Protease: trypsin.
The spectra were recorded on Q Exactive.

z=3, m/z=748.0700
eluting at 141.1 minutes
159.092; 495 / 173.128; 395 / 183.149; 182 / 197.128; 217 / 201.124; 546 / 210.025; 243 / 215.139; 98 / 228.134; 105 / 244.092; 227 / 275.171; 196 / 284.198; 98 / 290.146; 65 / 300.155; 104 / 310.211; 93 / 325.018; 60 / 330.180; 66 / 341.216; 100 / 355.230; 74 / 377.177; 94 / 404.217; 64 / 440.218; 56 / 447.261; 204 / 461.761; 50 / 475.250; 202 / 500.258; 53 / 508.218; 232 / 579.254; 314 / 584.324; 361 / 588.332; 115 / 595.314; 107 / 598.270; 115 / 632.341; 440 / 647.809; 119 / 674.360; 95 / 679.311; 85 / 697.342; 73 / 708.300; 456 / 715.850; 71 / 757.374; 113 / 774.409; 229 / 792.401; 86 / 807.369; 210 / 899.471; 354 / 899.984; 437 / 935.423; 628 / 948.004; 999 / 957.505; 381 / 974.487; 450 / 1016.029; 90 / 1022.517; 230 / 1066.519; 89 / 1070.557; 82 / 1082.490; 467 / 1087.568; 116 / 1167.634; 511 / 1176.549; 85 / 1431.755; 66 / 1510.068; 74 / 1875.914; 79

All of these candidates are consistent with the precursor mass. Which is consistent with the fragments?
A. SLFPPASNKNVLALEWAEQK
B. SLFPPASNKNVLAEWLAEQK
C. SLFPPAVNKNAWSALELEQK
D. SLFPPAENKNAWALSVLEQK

Choose B, SLFPPASNKNVLAEWLAEQK. b and y ions matched to peaks: 8 for A, 10 for B, 5 for C and 5 for D.

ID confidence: near certain
Fragment assignments: 275.171 y2 | 404.217 y3 | 475.250 y4 | 588.332 y5 | 774.409 y6 | 974.487 y8 | 1087.568 y9 | 899.471 y16++ | 948.004 y17++ | 632.341 y17+++ | 201.124 b2 | 757.374 y6-NH3 | 1070.557 y9-NH3 | 330.180 b3-H2O | 595.314 b6-H2O | 173.128 a2 | 284.198 internal VLA | 159.092 Imm-W